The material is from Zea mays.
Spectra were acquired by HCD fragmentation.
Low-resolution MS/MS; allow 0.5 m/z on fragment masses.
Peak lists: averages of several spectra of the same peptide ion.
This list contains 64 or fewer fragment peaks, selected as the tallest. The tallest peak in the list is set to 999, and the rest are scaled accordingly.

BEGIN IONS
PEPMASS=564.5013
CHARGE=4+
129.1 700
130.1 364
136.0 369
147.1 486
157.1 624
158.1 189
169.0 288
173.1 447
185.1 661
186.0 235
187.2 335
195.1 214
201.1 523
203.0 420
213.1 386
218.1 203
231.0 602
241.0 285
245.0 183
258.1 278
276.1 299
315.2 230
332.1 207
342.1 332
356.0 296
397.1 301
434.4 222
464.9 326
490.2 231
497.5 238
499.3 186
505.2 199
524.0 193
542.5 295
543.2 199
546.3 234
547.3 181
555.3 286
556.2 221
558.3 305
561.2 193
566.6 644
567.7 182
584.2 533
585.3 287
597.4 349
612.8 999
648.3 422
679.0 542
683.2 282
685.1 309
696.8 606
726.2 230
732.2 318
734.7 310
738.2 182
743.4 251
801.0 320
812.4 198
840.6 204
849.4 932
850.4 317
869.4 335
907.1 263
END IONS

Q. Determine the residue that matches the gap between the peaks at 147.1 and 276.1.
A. The gap amounts to 129.0; the matching residue is glutamate (E) at residue mass 129.0.

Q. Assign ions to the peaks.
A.
y_1+ +K	147.1
y_2+ +E	276.1
y_10++	597.4
y_11++ +Y	679.0
y_12++ +E	743.4
y_13++ +D	801.0
y_14++ +P	849.4
y_15++ +D	907.1
y_16+++ +E	648.3
b_2+ +LA	185.1
b_5+ +EED	558.3
b_12++	696.8
y_1-H2O+	129.1
y_2-H2O+	258.1
a_2+	157.1
immonium Y	136.0

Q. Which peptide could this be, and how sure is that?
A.
1. LAEEDPDEYSNKDKTDEEK (prob. 0.99)

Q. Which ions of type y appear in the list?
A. y1, y2, y10, y11, y12, y13, y14, y15 and y16.